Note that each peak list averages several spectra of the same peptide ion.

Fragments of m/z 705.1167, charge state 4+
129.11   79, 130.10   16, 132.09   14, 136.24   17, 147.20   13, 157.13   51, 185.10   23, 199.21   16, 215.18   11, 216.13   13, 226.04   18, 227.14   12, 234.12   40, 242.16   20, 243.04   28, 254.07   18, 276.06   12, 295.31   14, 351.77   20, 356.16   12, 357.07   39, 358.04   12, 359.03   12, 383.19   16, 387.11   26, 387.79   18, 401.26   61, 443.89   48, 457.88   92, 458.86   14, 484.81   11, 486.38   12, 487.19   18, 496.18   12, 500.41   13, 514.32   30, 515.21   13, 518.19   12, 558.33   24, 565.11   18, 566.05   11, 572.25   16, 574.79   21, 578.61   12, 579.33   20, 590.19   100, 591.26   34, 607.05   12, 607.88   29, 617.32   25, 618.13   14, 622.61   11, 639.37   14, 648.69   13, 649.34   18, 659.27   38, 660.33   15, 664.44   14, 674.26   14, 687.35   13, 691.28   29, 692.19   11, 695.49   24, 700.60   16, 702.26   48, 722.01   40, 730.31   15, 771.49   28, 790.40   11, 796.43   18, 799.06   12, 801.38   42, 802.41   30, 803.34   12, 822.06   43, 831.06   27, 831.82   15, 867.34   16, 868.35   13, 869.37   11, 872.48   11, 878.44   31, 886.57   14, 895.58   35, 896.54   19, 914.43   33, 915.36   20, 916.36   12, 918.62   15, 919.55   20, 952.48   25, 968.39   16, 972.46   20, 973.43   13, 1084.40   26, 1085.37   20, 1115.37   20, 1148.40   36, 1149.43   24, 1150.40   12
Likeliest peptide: ALNEHHVLLEGTLLKPN(deam)M(ox)VTPGSDSK [0.98]
PTMs: deamidation on N17 and oxidation on M18
Molecular formula: C122H201N33O41S
Monoisotopic mass: 2816.4378 Da
Share of listed intensity explained: 39%
Backbone bonds with an ion: 11 of 25
From protein: Fructose-bisphosphate aldolase, cytoplasmic isozyme (P08440)
Location: 211-236
Protein's organism: Zea mays
Marked peaks: 129.11 y1-H2O+; 147.20 y1+; 157.13 a2+; 185.10 b2+; 216.13 y2-H2O+; 234.12 y2+; 351.77 b6++; 401.26 b7++; 457.88 b8++; 514.32 b9++ or b14+++; 572.25 y6-H2O+; 590.19 y6+; 591.26 y6+ 13C; 639.37 y12++; 674.26 y7-NH3+ or a6+; 691.28 y7+; 692.19 y7+ 13C; 702.26 b6+; 790.40 y8+; 801.38 b7+; 878.44 y24+++; 914.43 b8+; 915.36 b8+ 13C; 952.48 y18++; 1149.43 y11+; 1150.40 y11+ 13C

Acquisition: Sample organism: Zea mays. Fragment ions were generated by HCD. Fragments were measured at unit resolution, so match them within 0.5 m/z.